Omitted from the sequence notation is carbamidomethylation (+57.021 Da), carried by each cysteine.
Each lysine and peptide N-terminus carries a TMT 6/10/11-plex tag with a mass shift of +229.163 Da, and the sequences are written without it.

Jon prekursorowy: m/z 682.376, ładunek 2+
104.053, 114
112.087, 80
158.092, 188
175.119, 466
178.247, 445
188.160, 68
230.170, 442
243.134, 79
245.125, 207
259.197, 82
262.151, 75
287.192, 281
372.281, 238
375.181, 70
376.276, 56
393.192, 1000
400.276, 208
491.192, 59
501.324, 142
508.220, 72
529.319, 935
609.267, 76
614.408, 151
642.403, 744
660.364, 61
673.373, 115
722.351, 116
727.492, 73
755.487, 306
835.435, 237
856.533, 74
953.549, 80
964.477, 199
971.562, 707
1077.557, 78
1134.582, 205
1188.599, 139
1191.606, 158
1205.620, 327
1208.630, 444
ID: GIEILTDMSR
Confidence: 0.99
Modifications: only the fixed ones
Formula: C55[13C]4H103N14[15N]O19S
Intensity explained: 80%
Bond coverage: 9 of 9
Protein: T-complex protein 1 subunit delta (CCT4, P50991)
Residues: 144-153
Matched peaks: y1 175.12; y2 262.15; y3 393.19; y4 508.22; y5 609.27; y6 722.35; y7 835.44; y8 964.48; y9 1077.56; b1 287.19; b2 400.28; b3 529.32; b4 642.40; b5 755.49; b6 856.53; b7 971.56; y1-NH3 158.09; y2-NH3 245.13; y3-H2O 375.18; y4-NH3 491.19; b7-H2O 953.55; a1 259.20; a2 372.28; a3 501.32; a4 614.41; a5 727.49; prec-H2O++ 673.37; int. IE 243.13; imm(M) 104.05; imm(R-NH3) 112.09; whole tag 230.17

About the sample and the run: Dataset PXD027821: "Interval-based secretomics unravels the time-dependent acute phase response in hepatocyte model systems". The biological source of the sample is Homo sapiens. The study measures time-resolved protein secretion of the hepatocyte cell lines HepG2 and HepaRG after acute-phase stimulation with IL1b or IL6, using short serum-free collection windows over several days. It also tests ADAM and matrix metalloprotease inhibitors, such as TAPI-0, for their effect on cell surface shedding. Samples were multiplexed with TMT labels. Conditions of this sample: material: secretome (cell culture supernatant). Proteolytic enzyme: trypsin. The measurements were made on Q Exactive.